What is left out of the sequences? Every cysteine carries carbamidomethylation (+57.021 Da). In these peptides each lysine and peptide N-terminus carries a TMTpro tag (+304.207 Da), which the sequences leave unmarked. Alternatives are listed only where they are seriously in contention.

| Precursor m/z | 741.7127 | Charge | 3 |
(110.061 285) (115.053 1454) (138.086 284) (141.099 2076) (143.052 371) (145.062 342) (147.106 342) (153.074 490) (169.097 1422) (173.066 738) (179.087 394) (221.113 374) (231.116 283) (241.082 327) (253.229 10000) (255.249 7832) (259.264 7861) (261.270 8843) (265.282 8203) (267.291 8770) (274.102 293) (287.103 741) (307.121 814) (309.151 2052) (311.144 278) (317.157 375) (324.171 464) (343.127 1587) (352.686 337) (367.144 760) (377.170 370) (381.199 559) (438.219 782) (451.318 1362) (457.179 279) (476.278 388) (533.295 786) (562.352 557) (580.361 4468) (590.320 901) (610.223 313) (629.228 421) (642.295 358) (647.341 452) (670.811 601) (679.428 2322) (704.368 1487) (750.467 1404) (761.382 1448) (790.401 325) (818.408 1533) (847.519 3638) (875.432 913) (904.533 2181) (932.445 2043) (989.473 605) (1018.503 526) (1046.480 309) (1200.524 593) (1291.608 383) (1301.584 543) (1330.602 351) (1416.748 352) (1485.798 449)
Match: GGGGGGGGGGGGGGDTGPAVEK
Confidence: 99%
Next best: none
Monoisotopic mass: 2222.1173 Da; Mass error: -0.5 ppm; Intensity explained: 28%; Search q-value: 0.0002; Source protein: Mannosyltransferase (Alg9, A0A8C2MBQ4); Protein positions: 12-33; Taxon: Cricetulus griseus
Labelled peaks: int GDT (274.102); y1 (451.318); b3 (476.278); b4 (533.295); y2-18 (562.352); y2 (580.361); b5 (590.320); b6 (647.341); y3 (679.428); b7 (704.368); y4 (750.467); b8 (761.382); b9 (818.408); y5 (847.519); b10 (875.432); y6 (904.533); b11 (932.445); b12 (989.473); b13 (1046.480); b15-18 (1200.524); b16-18 (1301.584)

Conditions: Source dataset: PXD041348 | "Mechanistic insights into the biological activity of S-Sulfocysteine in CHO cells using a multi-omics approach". Sample species: Cricetulus griseus. Sample conditions: run type: fraction series; strain: CHO-K1 GS; material: cells; extract: tryptic peptides, high pH reversed-phase fraction; fraction: fraction 2. Proteolytic enzyme: trypsin. The measurements were made on timsTOF Pro.